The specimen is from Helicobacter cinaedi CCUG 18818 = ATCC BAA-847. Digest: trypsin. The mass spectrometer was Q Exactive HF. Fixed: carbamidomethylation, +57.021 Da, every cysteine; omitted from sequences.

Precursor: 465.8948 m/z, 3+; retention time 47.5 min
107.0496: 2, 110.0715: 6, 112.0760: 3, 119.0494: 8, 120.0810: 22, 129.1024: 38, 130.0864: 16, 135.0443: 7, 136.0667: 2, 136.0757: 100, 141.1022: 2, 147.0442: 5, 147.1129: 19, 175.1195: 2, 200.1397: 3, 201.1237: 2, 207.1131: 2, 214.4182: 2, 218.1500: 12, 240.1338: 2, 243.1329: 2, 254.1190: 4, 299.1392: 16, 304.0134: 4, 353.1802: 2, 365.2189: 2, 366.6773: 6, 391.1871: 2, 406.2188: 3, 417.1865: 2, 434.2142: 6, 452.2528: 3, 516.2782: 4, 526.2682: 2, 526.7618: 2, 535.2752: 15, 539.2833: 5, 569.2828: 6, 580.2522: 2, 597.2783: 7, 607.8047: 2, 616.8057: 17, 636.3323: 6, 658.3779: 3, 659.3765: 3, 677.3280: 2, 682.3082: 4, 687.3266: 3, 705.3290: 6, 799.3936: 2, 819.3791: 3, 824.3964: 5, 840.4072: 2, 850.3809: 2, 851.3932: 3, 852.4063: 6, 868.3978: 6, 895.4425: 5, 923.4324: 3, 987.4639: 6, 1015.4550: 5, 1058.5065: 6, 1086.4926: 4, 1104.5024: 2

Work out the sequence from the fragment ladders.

The 3+ precursor ion, m/z 465.8948, has neutral mass 1394.663 Da.

y ladder as read from the C-terminus, with water plus a proton (19.018) as the base:
y1 147.1129: +128.0951 = K
y2 218.1500: +71.0371 = A
y3 365.2189: +147.0689 = F
y4 452.2528: +87.0339 = S
y5 539.2833: +87.0305 = S
y6 636.3323: +97.0490 = P
y7 799.3936: +163.0613 = Y
Going from the last y ion to the whole peptide (MH+): 596.28 = an open gap

That gives (596.28 Da)YPSSFAK; these steps do not settle the rest.

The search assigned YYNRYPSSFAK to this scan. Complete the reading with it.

YYNR weighs 596.271, for the gap of 596.28.
Total: 1394.662 Da calculated, 1394.663 Da from the precursor.

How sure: high, 99%
Ions assigned:
136.0757,Imm-Y
129.1024,y_1-H2O
120.0810,Imm-F
147.1129,y_1
616.8057,y_10++
130.0864,y_1-NH3
299.1392,b_4++
535.2752,y_9++
218.1500,y_2
597.2783,b_4
434.2142,YNR internal
569.2828,a_4
636.3323,y_6
539.2833,y_5
200.1397,y_2-H2O
452.2528,y_4
201.1237,y_2-NH3
526.7618,y_9-NH3++
365.2189,y_3
607.8047,y_10-H2O++
526.2682,y_9-H2O++
799.3936,y_7
580.2522,b_4-NH3